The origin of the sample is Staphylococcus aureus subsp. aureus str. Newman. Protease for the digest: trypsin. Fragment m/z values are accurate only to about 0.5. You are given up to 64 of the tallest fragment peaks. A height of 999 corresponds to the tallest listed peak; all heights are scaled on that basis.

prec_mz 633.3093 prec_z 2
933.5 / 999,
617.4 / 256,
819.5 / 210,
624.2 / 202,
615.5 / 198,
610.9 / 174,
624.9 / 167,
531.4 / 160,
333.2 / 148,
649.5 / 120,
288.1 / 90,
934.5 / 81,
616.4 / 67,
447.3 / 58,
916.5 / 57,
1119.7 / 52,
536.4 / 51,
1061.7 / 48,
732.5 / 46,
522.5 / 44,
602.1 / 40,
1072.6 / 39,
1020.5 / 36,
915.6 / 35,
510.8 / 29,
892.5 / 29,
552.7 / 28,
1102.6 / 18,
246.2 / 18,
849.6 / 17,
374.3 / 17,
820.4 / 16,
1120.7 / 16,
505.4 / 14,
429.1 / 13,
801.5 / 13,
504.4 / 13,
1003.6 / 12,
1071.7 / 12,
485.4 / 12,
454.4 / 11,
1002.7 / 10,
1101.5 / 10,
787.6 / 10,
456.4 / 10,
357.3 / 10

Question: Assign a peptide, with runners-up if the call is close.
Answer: [+57.0215]-FKNSDNEQVK 90%

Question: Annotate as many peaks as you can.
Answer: 333.2: b2, 447.3: b3, 510.8: b8^2+, 522.5: y9-H2O^2+, 531.4: y9^2+, 617.4: y5, 624.2: parent-H2O^2+, 649.5: b5, 732.5: y6, 819.5: y7, 820.4: y7 13C, 892.5: b7, 915.6: y8-H2O, 916.5: y8-NH3, 933.5: y8, 934.5: y8 13C, 1020.5: b8, 1061.7: y9, 1119.7: b9, 1120.7: b9 13C

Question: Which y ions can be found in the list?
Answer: y5, y6, y7, y8 and y9.